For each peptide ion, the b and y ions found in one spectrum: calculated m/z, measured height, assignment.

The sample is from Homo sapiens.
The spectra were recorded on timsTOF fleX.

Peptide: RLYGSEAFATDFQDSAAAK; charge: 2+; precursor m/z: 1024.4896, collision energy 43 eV
447.26 [1000] (y5)
837.41 [659] (y8)
1096.54 [318] (b10)
1211.57 [553] (b11)
1601.72 [129] (b14)

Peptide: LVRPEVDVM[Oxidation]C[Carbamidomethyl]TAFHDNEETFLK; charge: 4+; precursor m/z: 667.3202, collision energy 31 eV
369.26 [461] (b3)
405.23 [509] (b7++)
454.76 [805] (b8++)
498.24 [674] (y8++)
508.31 [580] (y4)
528.28 [456] (b9++)
566.77 [627] (y9++)
595.36 [811] (b5)
608.30 [385] (b10++)
637.36 [444] (y5)
675.82 [385] (y11++)
694.42 [243] (b6)
726.34 [396] (y12++)
766.40 [314] (y6)
806.36 [1000] (y13++)
809.45 [160] (b7)
879.88 [899] (y14++)
880.44 [639] (y7)
908.52 [473] (b8)
929.41 [355] (y15++)
986.92 [450] (y16++)
995.47 [408] (y8)
1055.56 [681] (b9)
1132.53 [461] (y9)
1260.58 [260] (b21++)
1279.60 [177] (y10)

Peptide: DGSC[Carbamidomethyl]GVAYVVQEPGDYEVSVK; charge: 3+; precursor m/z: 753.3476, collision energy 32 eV
333.21 [175] (y3)
420.12 [175] (b4)
432.28 [305] (y4)
477.14 [198] (b5)
497.25 [370] (y9++)
561.32 [224] (y5)
561.77 [211] (y10++)
576.21 [438] (b6)
625.80 [393] (y11++)
647.25 [380] (b7)
675.33 [286] (y12++)
724.39 [367] (y6)
724.87 [308] (y13++)
806.40 [273] (y14++)
810.31 [279] (b8)
841.92 [240] (y15++)
891.45 [224] (y16++)
896.44 [175] (y8)
909.38 [545] (b9)
993.49 [1000] (y9)
1008.45 [461] (b10)
1122.53 [143] (y10)
1136.50 [208] (b11)
1250.59 [214] (y11)
1265.55 [282] (b12)

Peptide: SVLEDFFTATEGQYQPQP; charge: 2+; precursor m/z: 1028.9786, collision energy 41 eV
244.13 [57] (y2)
300.19 [56] (b3)
341.18 [1000] (y3)
429.23 [87] (b4)
469.24 [208] (y4)
544.26 [71] (b5)
632.30 [144] (y5)
691.33 [265] (b6)
760.36 [91] (y6)
817.38 [270] (y7)
838.40 [283] (b7)
939.45 [266] (b8)
946.43 [261] (y8)
1010.48 [221] (b9)
1047.47 [328] (y9)
1111.53 [146] (b10)
1118.51 [112] (y10)
1219.56 [144] (y11)
1240.57 [109] (b11)
1297.59 [72] (b12)
1366.63 [49] (y12)
1425.65 [57] (b13)
1513.70 [33] (y13)
1588.72 [50] (b14)
1628.72 [83] (y14)

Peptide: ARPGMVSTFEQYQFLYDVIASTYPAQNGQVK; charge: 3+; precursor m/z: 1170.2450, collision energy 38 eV
374.24 [543] (y3)
431.26 [653] (y4)
545.30 [622] (y5)
553.29 [1000] (y10++)
841.45 [599] (y8)
1004.52 [244] (y9)
1017.47 [725] (b17++)
1159.07 [708] (b20++)
1192.60 [331] (y11)
1202.59 [583] (b21++)
1204.58 [362] (b11)
1334.64 [653] (b23++)
1376.72 [299] (y13)

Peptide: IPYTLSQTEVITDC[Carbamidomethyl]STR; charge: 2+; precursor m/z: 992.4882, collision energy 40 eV
374.21 [306] (b3)
588.34 [417] (b5)
739.30 [653] (y6)
803.43 [917] (b7)
852.39 [333] (y7)
1080.50 [1000] (y9)
1396.64 [583] (y12)

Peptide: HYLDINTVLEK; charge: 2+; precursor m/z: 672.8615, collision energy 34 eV
276.16 [405] (y2)
301.13 [696] (b2)
389.24 [494] (y3)
414.21 [1000] (b3)
488.31 [827] (y4)
529.24 [256] (b4)
589.36 [494] (y5)
642.32 [71] (b5)
703.40 [512] (y6)
756.37 [280] (b6)
816.48 [244] (y7)
857.42 [601] (b7)
931.51 [143] (y8)
956.48 [488] (b8)
1044.59 [714] (y9)
1069.57 [226] (b9)
1198.61 [357] (b10)
1207.66 [143] (y10)

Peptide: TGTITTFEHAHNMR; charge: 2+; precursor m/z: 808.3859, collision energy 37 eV
260.12 [341] (b3)
306.16 [240] (y2)
373.21 [57] (b4)
420.20 [336] (y3)
474.26 [297] (b5)
557.26 [795] (y4)
575.30 [210] (b6)
628.30 [542] (y5)
765.36 [1000] (y6)
851.41 [616] (b8)
894.40 [769] (y7)
988.47 [319] (b9)
1041.47 [821] (y8)
1059.51 [306] (b10)
1142.52 [327] (y9)
1196.57 [231] (b11)
1243.56 [389] (y10)
1310.61 [306] (b12)
1356.65 [118] (y11)

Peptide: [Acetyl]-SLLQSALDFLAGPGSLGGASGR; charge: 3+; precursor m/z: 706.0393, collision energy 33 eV
319.17 [555] (y3)
356.22 [571] (b3)
429.73 [523] (y10++)
447.23 [403] (y5)
458.24 [414] (y11++)
484.28 [393] (b4)
493.75 [482] (y12++)
504.25 [812] (y6)
550.30 [330] (y13++)
571.31 [298] (b5)
617.34 [366] (y7)
623.83 [544] (y14++)
642.35 [744] (b6)
704.37 [408] (y8)
737.89 [628] (y16++)
755.43 [560] (b7)
761.39 [335] (y9)
816.92 [471] (y18++)
858.44 [854] (y10)
870.46 [440] (b8)
880.95 [879] (y19++)
915.46 [749] (y11)
986.50 [1000] (y12)
1017.53 [398] (b9)
1099.59 [298] (y13)
1130.61 [319] (b10)
1201.65 [267] (b11)
1361.68 [283] (y15)

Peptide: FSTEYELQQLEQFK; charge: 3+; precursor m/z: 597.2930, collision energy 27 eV
551.28 [812] (y4)
664.37 [1000] (y5)
727.86 [530] (y11++)
757.30 [299] (b6)
792.43 [692] (y6)
920.48 [521] (y7)
1126.51 [598] (b9)

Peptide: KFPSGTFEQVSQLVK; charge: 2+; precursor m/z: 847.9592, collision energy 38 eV
276.17 [1000] (b2)
359.27 [94] (y3)
373.22 [246] (b3)
460.26 [447] (b4)
487.32 [94] (y4)
517.28 [340] (b5)
574.36 [508] (y5)
618.32 [406] (b6)
673.42 [316] (y6)
765.39 [348] (b7)
801.48 [275] (y7)
894.44 [225] (b8)
930.53 [205] (y8)
1022.49 [131] (b9)
1077.59 [455] (y9)
1121.56 [41] (b10)
1208.59 [312] (b11)
1235.66 [107] (y11)
1322.70 [225] (y12)
1336.65 [115] (b12)
1419.75 [504] (y13)
1566.82 [229] (y14)

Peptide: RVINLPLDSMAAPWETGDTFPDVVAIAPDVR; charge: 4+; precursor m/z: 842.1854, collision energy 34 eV
274.19 [862] (y2)
371.22 [698] (y7++)
420.75 [195] (y8++)
461.28 [868] (b8++)
486.27 [717] (y4)
504.80 [623] (b9++)
557.30 [623] (y5)
570.32 [1000] (b10++)
576.32 [553] (y11++)
596.39 [975] (b5)
605.83 [912] (b11++)
641.35 [465] (b12++)
649.86 [377] (y12++)
670.39 [780] (y6)
689.88 [421] (b13++)
741.43 [755] (y7)
806.52 [459] (b7)
840.49 [384] (y8)
847.44 [635] (b15++)
921.55 [560] (b8)
939.56 [302] (y9)
983.99 [447] (b18++)
1008.58 [239] (b9)
1043.02 [623] (y19++)
1078.54 [465] (y20++)
1139.62 [478] (b10)
1151.64 [220] (y11)
1210.66 [132] (b11)
1214.09 [358] (b22++)
1263.62 [409] (b23++)
1281.70 [365] (b12)
1348.67 [271] (b25++)
1399.76 [283] (y13)

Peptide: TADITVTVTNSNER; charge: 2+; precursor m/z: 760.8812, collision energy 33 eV
288.12 [308] (b3)
401.20 [453] (b4)
502.25 [439] (b5)
601.32 [388] (b6)
619.28 [365] (y5)
702.37 [360] (b7)
720.33 [907] (y6)
801.44 [266] (b8)
819.40 [182] (y7)
902.48 [126] (b9)
920.44 [1000] (y8)
1019.51 [248] (y9)
1103.56 [135] (b11)
1120.56 [448] (y10)
1233.64 [229] (y11)
1348.67 [248] (y12)